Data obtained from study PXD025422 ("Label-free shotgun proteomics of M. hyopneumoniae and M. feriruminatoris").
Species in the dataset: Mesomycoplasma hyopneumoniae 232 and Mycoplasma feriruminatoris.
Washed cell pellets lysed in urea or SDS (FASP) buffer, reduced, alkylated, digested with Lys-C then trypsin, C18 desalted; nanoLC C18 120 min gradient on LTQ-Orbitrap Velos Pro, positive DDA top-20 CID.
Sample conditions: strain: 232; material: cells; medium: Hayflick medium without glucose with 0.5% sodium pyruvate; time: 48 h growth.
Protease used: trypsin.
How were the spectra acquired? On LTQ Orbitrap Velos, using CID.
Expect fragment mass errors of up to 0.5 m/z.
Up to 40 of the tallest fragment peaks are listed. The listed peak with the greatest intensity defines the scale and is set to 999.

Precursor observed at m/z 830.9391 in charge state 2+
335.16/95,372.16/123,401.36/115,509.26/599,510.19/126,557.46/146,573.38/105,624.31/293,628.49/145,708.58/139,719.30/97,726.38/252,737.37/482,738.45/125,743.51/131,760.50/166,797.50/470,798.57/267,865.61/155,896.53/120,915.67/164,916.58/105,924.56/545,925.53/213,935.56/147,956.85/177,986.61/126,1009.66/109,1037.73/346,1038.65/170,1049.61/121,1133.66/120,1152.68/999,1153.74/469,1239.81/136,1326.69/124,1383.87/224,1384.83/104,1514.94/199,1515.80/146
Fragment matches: 335.16 y3 | 509.26 y5 | 510.19 y5 isotope | 624.31 y6 | 719.30 y7-H2O | 726.38 b6 | 737.37 y7 | 738.45 y7 isotope | 797.50 a7 | 896.53 a8 | 924.56 b8 | 925.53 b8 isotope | 935.56 y9 | 1009.66 a9 | 1037.73 b9 | 1038.65 b9 isotope | 1049.61 y10 | 1152.68 b10 | 1153.74 b10 isotope | 1239.81 b11 | 1326.69 b12 | 1383.87 b13 | 1384.83 b13 isotope | 1514.94 b14 | 1515.80 b14 isotope
Leading candidate: IRDNLNVVLDSSGMK, secure, 99%
Formula: C69H121N21O24S | Precursor mass error: +1.3 ppm | Matched intensity: 75% | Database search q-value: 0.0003 | Species: Mesomycoplasma hyopneumoniae | Stretches of unproven order: I1-L5